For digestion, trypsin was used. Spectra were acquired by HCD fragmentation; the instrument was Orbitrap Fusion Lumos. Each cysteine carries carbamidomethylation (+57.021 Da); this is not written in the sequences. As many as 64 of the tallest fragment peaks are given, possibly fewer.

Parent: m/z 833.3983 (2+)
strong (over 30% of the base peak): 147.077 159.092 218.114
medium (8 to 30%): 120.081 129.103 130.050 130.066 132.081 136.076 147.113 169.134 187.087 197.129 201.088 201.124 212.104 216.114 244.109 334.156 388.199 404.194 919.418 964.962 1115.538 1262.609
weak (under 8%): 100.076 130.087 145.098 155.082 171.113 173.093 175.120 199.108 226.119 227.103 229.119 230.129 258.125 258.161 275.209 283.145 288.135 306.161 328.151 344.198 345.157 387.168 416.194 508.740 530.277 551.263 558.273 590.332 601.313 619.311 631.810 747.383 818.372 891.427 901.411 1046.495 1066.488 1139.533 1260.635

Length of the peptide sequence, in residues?
It has 15 residues.

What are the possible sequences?
TPEYKGDGAPVFWAQ (almost certain)

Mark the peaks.
imm F	120.081
y1-NH3	130.050
imm Y	136.076
y1	147.077
imm W	159.092
int. PV-CO	169.134
a2	171.113
int. PV	197.129
b2	199.108
y2-NH3	201.088
y2	218.114
int. GAP	226.119
int. PE	227.103
int. WA-CO	230.129
int. WA	258.125
int. FW-CO	306.161
b3	328.151
int. FW	334.156
int. PVF	344.198
y3-NH3	387.168
y3	404.194
b10 2+	508.740
int. PVFW	530.277
y4	551.263
b11 2+	558.273
int. PVFWA	601.313
b5	619.311
b12 2+	631.810
y6	747.383
a9	891.427
b9-H2O	901.411
b9	919.418
b11	1115.538
b12	1262.609

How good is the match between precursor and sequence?
A theoretical m/z of 833.3990 puts the error at -0.9 ppm.